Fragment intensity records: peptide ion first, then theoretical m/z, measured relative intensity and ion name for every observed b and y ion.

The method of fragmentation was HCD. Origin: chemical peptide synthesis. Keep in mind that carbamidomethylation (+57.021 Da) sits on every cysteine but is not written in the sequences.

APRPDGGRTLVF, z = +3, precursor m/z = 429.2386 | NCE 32
166.086 | 750 "y1"; 169.097 | 17 "b2"; 265.155 | 28 "y2"; 325.198 | 52 "b3"; 404.215 | 215 "b8++";
432.732 | 132 "y8++"; 454.738 | 534 "b9++"; 481.259 | 20 "y9++"; 511.281 | 999 "b10++"; 537.278 | 165 "b5";
559.309 | 54 "y10++"; 560.815 | 305 "b11++"; 607.836 | 299 "y11++"; 651.321 | 14 "b7"; 749.430 | 51 "y7";
864.457 | 12 "y8"; 961.510 | 49 "y9"; 1021.554 | 30 "b10"

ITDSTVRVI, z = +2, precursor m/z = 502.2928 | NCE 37
132.102 | 27 "y1"; 215.139 | 157 "b2"; 231.170 | 25 "y2"; 294.197 | 5 "y5++"; 330.166 | 12 "b3";
387.271 | 88 "y3"; 436.745 | 8 "b8++"; 486.340 | 143 "y4"; 587.388 | 170 "y5"; 674.420 | 863 "y6";
773.415 | 25 "b7"; 789.446 | 999 "y7"; 872.484 | 90 "b8"; 890.494 | 817 "y8"

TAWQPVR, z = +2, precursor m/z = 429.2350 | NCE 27
173.092 | 273 "b2"; 175.119 | 93 "y1"; 274.187 | 14 "y2"; 343.193 | 214 "y5++"; 359.171 | 64 "b3";
371.240 | 986 "y3"; 378.711 | 12 "y6++"; 487.230 | 20 "b4"; 499.299 | 483 "y4"; 685.378 | 999 "y5";
756.415 | 93 "y6"

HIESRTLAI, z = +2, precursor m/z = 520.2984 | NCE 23
132.102 | 28 "y1"; 203.139 | 46 "y2"; 251.150 | 693 "b2"; 362.690 | 15 "b6++"; 380.193 | 59 "b3";
419.233 | 195 "b7++"; 451.769 | 23 "y8++"; 454.751 | 414 "b8++"; 573.372 | 9 "y5"; 623.326 | 18 "b5";
660.404 | 120 "y6"; 789.446 | 999 "y7"; 902.531 | 365 "y8"; 908.495 | 26 "b8"

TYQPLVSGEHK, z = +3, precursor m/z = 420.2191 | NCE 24
147.113 | 163 "y1"; 265.118 | 385 "b2"; 279.138 | 238 "y5++"; 284.172 | 113 "y2"; 328.672 | 119 "y6++";
385.214 | 46 "y7++"; 393.177 | 234 "b3"; 413.214 | 41 "y3"; 433.740 | 999 "y8++"; 470.236 | 196 "y4";
490.230 | 221 "b4"; 497.769 | 363 "y9++"; 556.772 | 30 "b10++"; 557.268 | 954 "y5"; 579.301 | 233 "y10++";
603.314 | 289 "b5"; 656.336 | 441 "y6"; 702.382 | 32 "b6"; 769.420 | 86 "y7"; 866.473 | 186 "y8"

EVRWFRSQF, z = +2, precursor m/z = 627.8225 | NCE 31
166.086 | 128 "y1"; 385.219 | 111 "b3"; 437.738 | 121 "b6++"; 481.254 | 89 "b7++"; 513.767 | 44 "y7++";
537.278 | 116 "y4"; 545.283 | 211 "b8++"; 563.301 | 999 "y8++"; 684.346 | 111 "y5"; 718.367 | 43 "b5";
870.426 | 324 "y6"

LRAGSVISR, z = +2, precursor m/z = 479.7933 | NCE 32
175.119 | 656 "y1"; 262.151 | 86 "y2"; 270.192 | 202 "b2"; 292.679 | 11 "b6++"; 341.230 | 26 "b3";
349.221 | 9 "b7++"; 375.235 | 84 "y3"; 392.737 | 30 "b8++"; 398.251 | 11 "b4"; 423.251 | 198 "y8++";
474.303 | 70 "y4"; 485.283 | 66 "b5"; 561.336 | 68 "y5"; 584.352 | 483 "b6"; 618.357 | 278 "y6";
689.394 | 999 "y7"; 697.436 | 325 "b7"; 784.468 | 200 "b8"

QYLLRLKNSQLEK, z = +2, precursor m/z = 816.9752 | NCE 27
147.113 | 281 "y1"; 276.155 | 424 "y2"; 389.239 | 421 "y3"; 405.213 | 299 "b3"; 604.330 | 177 "y5";
671.414 | 339 "y11++"; 674.398 | 208 "b5"; 679.401 | 207 "b11++"; 718.373 | 277 "y6"; 743.922 | 999 "b12++";
915.577 | 307 "b7"; 959.552 | 186 "y8"; 1029.620 | 247 "b8"; 1116.652 | 250 "b9"; 1244.711 | 347 "b10";
1357.795 | 295 "b11"

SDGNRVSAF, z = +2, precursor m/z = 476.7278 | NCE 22
166.086 | 999 "y1"; 203.066 | 305 "b2"; 237.123 | 460 "y2"; 260.088 | 43 "b3"; 315.154 | 9 "b6++";
324.155 | 119 "y3"; 358.670 | 50 "b7++"; 374.131 | 16 "b4"; 375.698 | 57 "y7++"; 394.188 | 138 "b8++";
423.224 | 41 "y4"; 433.212 | 35 "y8++"; 530.232 | 102 "b5"; 579.325 | 58 "y5"; 629.300 | 319 "b6";
693.368 | 76 "y6"; 716.332 | 499 "b7"; 750.389 | 667 "y7"; 787.369 | 859 "b8"; 865.416 | 69 "y8"